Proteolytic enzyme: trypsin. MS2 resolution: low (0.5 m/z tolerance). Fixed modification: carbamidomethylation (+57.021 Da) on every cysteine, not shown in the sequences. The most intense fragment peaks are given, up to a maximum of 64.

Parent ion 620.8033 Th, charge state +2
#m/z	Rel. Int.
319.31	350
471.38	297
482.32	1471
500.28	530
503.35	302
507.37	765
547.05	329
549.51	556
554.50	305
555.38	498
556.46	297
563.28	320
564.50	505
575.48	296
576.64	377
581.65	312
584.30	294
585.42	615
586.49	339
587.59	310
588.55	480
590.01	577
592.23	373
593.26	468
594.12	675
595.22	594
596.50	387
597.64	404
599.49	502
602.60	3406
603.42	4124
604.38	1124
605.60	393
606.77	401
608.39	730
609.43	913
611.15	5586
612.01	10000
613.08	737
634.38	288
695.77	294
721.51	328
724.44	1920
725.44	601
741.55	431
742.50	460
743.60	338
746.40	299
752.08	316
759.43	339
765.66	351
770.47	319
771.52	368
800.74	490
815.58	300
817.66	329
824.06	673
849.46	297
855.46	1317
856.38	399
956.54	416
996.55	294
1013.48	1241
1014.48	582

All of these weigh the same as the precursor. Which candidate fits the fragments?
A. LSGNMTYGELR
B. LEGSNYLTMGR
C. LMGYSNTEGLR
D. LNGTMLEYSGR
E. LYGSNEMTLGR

D = LNGTMLEYSGR.

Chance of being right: 99%
Interpreted peaks: y3 at 319.31, y4 at 482.32, b5-NH3 at 500.28, precursor-H2O++ at 612.01, y6 at 724.44, y6 isotope at 725.44, b7 at 759.43, y7 at 855.46, y7 isotope at 856.38, y8 at 956.54, y9 at 1013.48, y9 isotope at 1014.48